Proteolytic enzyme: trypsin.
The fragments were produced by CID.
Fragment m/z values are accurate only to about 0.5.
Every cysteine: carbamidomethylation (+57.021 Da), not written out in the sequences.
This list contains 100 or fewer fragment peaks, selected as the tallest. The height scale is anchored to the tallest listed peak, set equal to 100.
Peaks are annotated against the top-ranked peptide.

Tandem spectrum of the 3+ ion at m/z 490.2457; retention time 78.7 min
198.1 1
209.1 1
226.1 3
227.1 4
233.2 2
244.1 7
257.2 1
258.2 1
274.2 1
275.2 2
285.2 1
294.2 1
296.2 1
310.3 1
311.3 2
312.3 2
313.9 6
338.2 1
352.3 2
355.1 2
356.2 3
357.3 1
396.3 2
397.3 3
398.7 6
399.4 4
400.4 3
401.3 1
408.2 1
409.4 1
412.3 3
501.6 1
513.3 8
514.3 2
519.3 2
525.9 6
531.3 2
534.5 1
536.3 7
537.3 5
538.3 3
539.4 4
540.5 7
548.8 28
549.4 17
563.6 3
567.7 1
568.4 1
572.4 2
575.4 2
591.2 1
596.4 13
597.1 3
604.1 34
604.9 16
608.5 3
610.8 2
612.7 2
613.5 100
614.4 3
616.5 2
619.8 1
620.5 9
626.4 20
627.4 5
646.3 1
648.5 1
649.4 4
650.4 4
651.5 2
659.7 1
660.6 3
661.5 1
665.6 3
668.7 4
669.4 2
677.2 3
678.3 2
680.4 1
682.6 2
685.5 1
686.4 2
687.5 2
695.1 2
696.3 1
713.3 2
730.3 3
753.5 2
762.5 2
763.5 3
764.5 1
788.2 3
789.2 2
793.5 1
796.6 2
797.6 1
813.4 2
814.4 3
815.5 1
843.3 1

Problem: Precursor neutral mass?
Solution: Neutral mass: 1467.715 Da; formula: (m/z − 1.00728) × 3.

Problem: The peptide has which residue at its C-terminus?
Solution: Lysine (K).

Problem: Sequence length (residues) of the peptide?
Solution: Residues: 13.

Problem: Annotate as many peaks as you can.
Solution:
  412.3 y4
  513.3 y5
  313.9 y6 2+
  796.6 y8
  548.8 y10 2+
  613.5 y11 2+
  244.1 b2
  730.3 b6
  226.1 b2-H2O
  626.4 y6 or b11 2+
  514.3 y5 isotope
  797.6 y8 isotope

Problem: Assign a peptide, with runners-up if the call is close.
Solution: DQEWNGIITHGAK
P(correct): 99%